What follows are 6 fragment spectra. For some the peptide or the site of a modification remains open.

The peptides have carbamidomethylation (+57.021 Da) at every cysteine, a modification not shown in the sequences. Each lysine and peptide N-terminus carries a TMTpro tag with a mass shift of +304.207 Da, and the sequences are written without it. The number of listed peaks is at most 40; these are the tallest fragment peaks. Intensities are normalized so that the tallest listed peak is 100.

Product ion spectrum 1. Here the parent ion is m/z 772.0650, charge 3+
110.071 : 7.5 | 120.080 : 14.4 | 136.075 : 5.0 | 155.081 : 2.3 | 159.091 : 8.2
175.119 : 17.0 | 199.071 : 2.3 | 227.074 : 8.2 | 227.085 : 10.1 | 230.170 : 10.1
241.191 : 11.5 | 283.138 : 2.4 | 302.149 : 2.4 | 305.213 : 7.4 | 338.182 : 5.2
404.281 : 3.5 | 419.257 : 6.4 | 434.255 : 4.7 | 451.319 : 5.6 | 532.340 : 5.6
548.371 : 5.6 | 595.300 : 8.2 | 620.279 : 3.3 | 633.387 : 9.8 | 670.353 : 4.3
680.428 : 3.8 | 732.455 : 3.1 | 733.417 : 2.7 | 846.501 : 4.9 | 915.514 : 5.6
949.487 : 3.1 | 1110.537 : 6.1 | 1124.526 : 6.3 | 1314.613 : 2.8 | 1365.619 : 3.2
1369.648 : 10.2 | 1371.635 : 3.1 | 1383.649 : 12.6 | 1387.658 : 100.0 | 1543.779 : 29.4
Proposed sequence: unidentified

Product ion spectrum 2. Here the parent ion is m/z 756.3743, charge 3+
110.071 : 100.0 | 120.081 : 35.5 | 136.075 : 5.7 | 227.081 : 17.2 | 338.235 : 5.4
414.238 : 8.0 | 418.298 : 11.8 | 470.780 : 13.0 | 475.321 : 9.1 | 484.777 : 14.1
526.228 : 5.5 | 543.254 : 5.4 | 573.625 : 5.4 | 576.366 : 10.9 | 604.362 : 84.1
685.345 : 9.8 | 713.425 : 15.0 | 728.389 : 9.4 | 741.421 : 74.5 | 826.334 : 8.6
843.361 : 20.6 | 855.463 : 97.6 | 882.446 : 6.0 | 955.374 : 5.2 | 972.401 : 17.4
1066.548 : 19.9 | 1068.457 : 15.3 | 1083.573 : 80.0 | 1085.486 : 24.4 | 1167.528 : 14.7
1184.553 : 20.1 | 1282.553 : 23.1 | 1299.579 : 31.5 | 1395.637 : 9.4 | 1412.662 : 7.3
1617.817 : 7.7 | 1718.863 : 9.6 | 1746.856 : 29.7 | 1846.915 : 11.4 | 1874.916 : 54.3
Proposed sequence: no confident match

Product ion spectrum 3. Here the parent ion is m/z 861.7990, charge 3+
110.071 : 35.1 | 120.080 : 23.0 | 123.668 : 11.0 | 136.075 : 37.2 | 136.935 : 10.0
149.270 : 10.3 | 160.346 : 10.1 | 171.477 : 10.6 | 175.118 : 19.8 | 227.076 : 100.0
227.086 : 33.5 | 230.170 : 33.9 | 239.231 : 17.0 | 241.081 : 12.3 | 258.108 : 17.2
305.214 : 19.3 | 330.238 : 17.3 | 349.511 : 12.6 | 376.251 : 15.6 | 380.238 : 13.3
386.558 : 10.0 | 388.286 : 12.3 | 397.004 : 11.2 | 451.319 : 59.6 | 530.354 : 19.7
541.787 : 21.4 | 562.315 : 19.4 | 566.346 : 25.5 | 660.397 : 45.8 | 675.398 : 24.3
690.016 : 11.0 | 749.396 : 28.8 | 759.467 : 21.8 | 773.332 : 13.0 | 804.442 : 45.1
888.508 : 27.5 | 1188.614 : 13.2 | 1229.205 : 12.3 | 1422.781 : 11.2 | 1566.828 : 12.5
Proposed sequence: unknown

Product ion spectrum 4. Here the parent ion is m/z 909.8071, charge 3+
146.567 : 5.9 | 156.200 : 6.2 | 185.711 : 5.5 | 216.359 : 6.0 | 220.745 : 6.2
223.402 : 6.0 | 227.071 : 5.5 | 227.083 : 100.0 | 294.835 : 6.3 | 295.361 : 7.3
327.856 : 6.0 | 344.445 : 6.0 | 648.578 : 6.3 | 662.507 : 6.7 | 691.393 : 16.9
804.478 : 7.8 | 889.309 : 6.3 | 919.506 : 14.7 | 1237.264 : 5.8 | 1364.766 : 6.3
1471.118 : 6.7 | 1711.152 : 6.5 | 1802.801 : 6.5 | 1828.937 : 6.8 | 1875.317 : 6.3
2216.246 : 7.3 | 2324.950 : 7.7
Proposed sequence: not identified

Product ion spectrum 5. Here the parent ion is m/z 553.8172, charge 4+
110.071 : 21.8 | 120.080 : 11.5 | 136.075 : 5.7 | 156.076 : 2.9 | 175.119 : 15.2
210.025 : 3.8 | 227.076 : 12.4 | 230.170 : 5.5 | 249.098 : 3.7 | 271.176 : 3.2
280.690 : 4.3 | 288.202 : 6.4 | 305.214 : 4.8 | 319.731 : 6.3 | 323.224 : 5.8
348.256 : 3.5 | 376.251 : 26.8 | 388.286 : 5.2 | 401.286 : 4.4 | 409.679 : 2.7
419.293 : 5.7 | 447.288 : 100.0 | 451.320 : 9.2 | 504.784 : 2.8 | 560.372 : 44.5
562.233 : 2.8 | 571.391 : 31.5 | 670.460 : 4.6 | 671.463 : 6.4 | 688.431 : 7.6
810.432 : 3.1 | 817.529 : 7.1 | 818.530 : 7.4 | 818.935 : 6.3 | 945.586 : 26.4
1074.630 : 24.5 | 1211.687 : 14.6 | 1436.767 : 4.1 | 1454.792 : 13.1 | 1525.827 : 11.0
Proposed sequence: unknown

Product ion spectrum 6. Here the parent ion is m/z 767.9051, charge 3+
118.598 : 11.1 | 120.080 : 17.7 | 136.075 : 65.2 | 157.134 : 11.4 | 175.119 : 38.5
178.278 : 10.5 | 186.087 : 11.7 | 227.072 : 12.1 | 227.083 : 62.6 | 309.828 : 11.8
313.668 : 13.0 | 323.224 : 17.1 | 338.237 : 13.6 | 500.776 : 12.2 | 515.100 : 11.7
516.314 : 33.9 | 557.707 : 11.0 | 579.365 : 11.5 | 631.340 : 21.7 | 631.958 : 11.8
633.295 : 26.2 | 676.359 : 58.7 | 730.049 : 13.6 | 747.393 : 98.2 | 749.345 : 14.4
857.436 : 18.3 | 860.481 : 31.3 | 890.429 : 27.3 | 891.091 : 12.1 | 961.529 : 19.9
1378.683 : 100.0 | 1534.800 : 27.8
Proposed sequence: no peptide assigned

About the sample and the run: Sample organism: Rattus norvegicus. Photo-proximity labeling with antibody-conjugated flavin photocatalysts was used in live primary rat neurons to biotinylate and recover proteins near the GluA1 subunit of AMPA receptors. Enriched proteins were quantified by TMT multiplexed proteomics to find interactors, leading to a calcium sensor involved in homeostatic plasticity. Proteins were subjected to digestion with trypsin. The spectra were recorded on Orbitrap Exploris 480. Fragment peaks have been charge-reduced to 1+ wherever their charge could be determined.